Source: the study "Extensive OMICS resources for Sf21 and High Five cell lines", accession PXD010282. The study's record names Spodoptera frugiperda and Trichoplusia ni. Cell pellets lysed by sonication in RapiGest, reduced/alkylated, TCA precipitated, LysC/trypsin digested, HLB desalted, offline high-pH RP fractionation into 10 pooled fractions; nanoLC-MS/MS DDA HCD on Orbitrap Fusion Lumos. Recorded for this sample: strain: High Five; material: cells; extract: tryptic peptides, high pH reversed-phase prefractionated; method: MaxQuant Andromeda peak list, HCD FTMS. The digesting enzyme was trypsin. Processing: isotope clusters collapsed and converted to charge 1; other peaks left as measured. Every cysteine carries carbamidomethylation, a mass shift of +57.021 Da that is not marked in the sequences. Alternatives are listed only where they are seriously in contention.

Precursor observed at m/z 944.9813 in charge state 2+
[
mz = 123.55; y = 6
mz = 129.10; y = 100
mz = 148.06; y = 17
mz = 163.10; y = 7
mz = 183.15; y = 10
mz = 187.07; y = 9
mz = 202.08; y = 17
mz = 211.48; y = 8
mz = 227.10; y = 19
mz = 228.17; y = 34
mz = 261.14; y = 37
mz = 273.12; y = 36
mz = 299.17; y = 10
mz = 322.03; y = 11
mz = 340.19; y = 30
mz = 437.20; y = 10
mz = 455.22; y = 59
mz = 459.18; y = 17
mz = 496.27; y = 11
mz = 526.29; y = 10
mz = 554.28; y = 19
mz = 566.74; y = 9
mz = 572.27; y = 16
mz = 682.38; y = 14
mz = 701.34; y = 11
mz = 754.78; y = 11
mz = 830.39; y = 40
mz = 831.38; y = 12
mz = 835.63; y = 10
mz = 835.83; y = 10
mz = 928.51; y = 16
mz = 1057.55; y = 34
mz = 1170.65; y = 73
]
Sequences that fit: {"VKPEIDVFEIGESNAIE": 0.90}
Modifications: none
Chemical formula: C84H133N19O30
Monoisotopic mass: 1887.9466 Da
Mass error: +0.8 ppm
Matched intensity: 51%
Bond coverage: 7 of 16
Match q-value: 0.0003
Protein: Delta(24)-sterol reductase (LOC113501990, A0A7E5WFF5)
Position in protein: 517-533
Precursor neutral mass: 1887.948 Da
Identified fragments: y(1) (148.06); b(2) (228.17); y(2) (261.14); SNA internal (273.12); NAI internal (299.17); PEI internal (340.19); PEID internal (455.22); PEIDV internal (554.28); b(6) (682.38); b(8) (928.51); b(9) (1057.55); b(10) (1170.65)